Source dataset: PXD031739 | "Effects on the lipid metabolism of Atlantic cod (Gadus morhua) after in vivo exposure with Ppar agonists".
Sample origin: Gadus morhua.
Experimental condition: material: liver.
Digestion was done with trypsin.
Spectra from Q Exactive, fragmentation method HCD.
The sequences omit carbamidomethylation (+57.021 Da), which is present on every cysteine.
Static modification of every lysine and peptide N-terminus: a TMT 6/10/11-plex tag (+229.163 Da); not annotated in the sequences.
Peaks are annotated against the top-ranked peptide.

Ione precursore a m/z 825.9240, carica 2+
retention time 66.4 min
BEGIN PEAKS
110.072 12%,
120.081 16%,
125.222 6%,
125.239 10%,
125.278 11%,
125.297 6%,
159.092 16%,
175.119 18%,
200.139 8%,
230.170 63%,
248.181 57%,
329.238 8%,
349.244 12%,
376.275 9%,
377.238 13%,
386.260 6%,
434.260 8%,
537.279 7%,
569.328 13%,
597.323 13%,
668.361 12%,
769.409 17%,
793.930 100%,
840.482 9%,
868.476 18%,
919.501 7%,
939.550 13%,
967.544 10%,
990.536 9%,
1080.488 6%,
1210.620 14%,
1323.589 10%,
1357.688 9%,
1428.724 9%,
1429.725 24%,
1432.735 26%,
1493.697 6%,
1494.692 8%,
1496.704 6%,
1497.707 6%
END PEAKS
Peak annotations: parent-CH4SO^2 = 793.93 | tag ion = 230.17 | b6 = 868.48 | y1 = 175.12 | b5 = 769.41 | imm. F = 120.08 | y12-CH4SO = 1210.62 | b1 = 377.24 | a3 = 569.33 | b3 = 597.32 | a7 = 939.55 | b4 = 668.36 | a1 = 349.24 | b7 = 967.54 | y10-CH4SO = 990.54 | a6 = 840.48 | b2 = 434.26 | y5 = 537.28 | y9-CH4SO = 919.50
Best hit: FGYATVVM(ox)GASFR (90%)
Modified residues: oxidation on M8
Calculated monoisotopic mass: 1649.8439 Da
Precursor error: -6.3 ppm
Matched intensity: 59%
Cleavages seen: 9 of 12
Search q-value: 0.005
Protein match: Transaldolase (taldo1, A0A8C5D3T3)
Position in protein: 254-266
Organism: Gadus morhua
Measured neutral mass: 1649.833 Da
Stretches of unproven order: G9-F12